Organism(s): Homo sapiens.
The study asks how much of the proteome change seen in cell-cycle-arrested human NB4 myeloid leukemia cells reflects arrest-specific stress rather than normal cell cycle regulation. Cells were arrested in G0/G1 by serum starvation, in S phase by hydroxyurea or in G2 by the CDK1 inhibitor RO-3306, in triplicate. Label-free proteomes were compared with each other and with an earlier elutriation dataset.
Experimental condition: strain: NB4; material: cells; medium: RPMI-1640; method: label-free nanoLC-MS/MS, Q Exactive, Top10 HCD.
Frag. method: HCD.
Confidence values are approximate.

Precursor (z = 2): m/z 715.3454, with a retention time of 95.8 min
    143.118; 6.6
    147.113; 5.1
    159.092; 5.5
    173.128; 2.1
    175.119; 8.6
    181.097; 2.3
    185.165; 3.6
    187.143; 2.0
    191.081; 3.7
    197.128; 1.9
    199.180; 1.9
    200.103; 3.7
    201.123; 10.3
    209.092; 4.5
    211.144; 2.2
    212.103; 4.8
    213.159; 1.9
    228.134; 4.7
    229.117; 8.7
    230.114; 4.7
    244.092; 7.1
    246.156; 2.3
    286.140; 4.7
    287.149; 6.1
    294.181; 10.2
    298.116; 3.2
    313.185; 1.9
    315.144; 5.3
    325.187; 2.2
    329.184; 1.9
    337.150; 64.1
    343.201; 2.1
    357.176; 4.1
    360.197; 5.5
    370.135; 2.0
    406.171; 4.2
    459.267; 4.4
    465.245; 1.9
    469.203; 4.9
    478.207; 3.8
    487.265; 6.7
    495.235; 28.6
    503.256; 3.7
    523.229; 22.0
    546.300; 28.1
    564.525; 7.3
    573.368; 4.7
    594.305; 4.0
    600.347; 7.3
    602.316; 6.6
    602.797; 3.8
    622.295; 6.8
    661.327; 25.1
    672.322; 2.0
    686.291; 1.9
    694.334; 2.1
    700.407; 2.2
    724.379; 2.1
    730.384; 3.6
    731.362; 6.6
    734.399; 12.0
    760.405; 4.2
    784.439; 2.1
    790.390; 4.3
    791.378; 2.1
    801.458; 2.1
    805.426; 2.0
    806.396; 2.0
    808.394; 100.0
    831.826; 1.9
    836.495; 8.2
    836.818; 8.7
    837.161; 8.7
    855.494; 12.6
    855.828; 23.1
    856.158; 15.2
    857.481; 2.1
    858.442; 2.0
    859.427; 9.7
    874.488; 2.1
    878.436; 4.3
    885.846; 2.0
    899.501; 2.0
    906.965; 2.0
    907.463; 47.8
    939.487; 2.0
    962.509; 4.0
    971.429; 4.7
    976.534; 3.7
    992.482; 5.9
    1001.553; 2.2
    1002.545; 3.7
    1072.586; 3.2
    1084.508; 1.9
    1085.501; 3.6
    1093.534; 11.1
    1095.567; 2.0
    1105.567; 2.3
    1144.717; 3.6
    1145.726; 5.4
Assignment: [Gln->pyro-Glu]-QPQWVFDSVNAR, 0.99
Modifications: cyclisation to pyroglutamate on the N-terminus; Molecular formula: C65H92N18O19; Theoretical neutral mass: 1428.6786 Da; Error: -1.7 ppm; Matched intensity: 53%; Bond coverage: 10 of 11; From protein: Pescadillo homolog (PES1, O00541); Protein's organism: Homo sapiens; Order taken from the database: Q1-P2
Annotated peaks:
| m/z | ion |
|---|---|
| 175.12 | y1 |
| 246.16 | y2 |
| 360.20 | y3 |
| 459.27 | y4 |
| 546.30 | y5 |
| 661.33 | y6 |
| 808.39 | y7 |
| 907.46 | y8 |
| 1093.53 | y9 |
| 209.09 | b2 |
| 337.15 | b3 |
| 523.23 | b4 |
| 622.30 | b5 |
| 971.43 | b8 |
| 790.39 | y7-H2O |
| 191.08 | b2-H2O |
| 181.10 | a2 |
| 495.24 | a4 |
| 594.31 | a5 |
| 287.15 | int QW-CO |
| 315.14 | int QW |
| 159.09 | imm. W |